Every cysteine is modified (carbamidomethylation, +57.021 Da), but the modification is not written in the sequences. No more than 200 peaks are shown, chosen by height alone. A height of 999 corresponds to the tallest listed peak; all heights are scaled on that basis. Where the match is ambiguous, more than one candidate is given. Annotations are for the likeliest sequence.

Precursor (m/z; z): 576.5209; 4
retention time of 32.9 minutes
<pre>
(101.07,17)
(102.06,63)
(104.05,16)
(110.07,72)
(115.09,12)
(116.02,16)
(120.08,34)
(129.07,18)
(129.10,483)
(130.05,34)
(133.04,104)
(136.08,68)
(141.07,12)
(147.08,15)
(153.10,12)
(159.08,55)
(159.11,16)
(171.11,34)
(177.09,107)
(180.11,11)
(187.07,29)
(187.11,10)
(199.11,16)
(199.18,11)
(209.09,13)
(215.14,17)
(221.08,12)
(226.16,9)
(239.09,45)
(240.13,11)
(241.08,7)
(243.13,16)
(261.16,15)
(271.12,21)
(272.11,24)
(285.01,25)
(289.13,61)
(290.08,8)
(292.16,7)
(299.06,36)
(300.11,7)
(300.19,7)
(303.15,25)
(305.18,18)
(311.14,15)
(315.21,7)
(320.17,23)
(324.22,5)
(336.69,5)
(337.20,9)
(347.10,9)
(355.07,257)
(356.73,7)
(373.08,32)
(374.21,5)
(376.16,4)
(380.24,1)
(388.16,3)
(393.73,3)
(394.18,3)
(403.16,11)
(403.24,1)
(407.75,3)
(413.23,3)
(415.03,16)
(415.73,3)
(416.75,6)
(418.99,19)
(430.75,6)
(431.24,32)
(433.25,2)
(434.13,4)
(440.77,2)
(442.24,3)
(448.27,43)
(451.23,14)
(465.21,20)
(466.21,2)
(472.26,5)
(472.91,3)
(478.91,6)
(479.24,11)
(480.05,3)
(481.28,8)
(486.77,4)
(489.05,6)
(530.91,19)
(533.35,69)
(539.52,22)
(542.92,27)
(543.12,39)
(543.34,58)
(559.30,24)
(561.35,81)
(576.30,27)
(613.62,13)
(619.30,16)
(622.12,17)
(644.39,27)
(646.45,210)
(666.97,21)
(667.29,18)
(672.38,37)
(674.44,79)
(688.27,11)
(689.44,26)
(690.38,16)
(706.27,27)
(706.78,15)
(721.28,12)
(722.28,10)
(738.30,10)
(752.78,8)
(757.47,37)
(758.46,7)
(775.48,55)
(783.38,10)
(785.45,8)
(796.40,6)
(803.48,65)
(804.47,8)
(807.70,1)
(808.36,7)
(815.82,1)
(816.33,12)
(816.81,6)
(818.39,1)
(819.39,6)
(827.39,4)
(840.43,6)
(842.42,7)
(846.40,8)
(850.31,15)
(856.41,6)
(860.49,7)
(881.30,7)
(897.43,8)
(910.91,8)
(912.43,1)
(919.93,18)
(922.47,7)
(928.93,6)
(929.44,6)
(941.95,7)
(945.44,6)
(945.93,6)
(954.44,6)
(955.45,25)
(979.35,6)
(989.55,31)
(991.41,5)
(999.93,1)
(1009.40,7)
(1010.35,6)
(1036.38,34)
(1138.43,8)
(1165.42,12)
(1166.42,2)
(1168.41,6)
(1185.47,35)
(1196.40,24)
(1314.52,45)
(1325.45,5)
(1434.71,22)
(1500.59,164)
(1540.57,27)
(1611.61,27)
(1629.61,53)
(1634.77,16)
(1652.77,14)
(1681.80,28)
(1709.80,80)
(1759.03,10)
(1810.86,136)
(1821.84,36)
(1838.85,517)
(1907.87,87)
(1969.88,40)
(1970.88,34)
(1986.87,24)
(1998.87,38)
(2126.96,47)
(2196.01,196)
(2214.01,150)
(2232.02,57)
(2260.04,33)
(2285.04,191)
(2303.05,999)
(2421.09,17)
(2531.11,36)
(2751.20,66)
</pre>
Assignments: 102.06 immonium E, 104.05 immonium M, 133.04 immonium C(cam), 136.08 immonium Y, 159.08 y2-H2O, 177.09 y2, 303.15 b2-NH3, 305.18 y3, 320.17 b2, 347.10 GEC internal, 376.16 CKS internal, 393.73 b6-NH3 2+, 430.75 b7 2+, 431.24 b3-NH3, 434.13 SGEC internal, 448.27 b3, 465.21 y4, 466.21 y4 13C, 478.91 b11 3+, 533.35 a4, 543.34 b4-H2O, 561.35 b4, 613.62 b15 3+, 666.97 b16 3+, 674.44 b5, 721.28 y7-NH3, 722.28 y7-NH3 13C, 738.30 y7, 775.48 a6, 783.38 b12 2+, 785.45 b6-H2O, 803.48 b6, 818.39 b13-NH3 2+, 846.40 b14-H2O 2+, 860.49 b7, 910.91 b15-H2O 2+, 919.93 b15 2+, 989.55 b8, 999.93 b16 2+, 1185.47 y10, 1314.52 y11, 1434.71 b11, 1500.59 y13, 1611.61 y14-H2O, 1629.61 y14, 1634.77 b13-H2O, 1652.77 b13, 1681.80 a14, 1709.80 b14, 1810.86 a15, 1821.84 b15-NH3, 1838.85 b15, 1970.88 a16, 1998.87 b16, 2126.96 b17, 2196.01 b18-H2O, 2214.01 b18, 2303.05 precursor
Best match: YRKLLEGEECRMSGECKSA (0.99)
Molecular formula: C93H155N29O33S3; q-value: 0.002; Taxon: Mus musculus; Precursor neutral mass: 2302.054 Da

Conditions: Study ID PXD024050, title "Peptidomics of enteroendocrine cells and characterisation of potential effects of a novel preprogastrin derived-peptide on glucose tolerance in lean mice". The specimen is from Mus musculus. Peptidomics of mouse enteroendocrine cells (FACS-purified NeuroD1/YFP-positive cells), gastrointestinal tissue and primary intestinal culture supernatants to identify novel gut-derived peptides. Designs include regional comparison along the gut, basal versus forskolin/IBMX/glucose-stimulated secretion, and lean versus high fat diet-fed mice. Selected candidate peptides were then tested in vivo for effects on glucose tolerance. Digestion enzyme: none used. MS used: Q Exactive.